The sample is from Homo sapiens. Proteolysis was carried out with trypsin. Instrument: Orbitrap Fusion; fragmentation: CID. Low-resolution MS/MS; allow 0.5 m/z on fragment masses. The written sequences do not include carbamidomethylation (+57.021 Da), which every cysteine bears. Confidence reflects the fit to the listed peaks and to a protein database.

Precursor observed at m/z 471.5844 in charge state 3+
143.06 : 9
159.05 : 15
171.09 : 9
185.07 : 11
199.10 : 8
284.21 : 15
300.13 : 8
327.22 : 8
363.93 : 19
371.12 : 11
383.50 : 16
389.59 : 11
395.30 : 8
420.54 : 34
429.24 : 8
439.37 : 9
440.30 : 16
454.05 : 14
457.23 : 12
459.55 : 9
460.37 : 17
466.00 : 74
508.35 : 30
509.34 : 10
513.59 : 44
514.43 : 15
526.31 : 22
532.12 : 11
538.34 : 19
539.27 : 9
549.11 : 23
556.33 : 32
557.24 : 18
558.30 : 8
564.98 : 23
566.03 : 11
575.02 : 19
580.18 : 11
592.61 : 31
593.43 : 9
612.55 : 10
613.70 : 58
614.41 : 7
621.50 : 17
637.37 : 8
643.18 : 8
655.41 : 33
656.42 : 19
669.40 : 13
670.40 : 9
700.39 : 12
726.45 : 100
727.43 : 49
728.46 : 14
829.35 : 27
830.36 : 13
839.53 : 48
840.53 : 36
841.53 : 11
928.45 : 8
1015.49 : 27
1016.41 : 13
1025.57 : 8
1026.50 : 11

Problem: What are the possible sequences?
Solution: QTSASVLAEELHK
Chance of being right: 0.99

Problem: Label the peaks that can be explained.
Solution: 199.10 y3 2+, 284.21 y2, 300.13 b3-NH3, 363.93 y6 2+, 420.54 y7 2+, 429.24 y12 3+, 457.23 b5-H2O, 466.00 p-H2O 3+, 513.59 y9 2+, 526.31 y4, 549.11 y10 2+, 556.33 b11-H2O 2+ or b6-H2O, 592.61 y11 2+, 637.37 y5-H2O, 643.18 y12 2+, 655.41 y5, 726.45 y6, 727.43 y6 isotope, 839.53 y7, 1025.57 y9

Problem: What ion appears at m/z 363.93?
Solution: You are looking at y6 2+ at m/z 363.93, which corresponds to the last 6 residues (AEELHK), charge 2+.

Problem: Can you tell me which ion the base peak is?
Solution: m/z 726.45 is y6: the last 6 residues (AEELHK), charge 1+.

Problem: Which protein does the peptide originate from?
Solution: Kinectin (KTN1, Q86UP2), residues 595 to 607.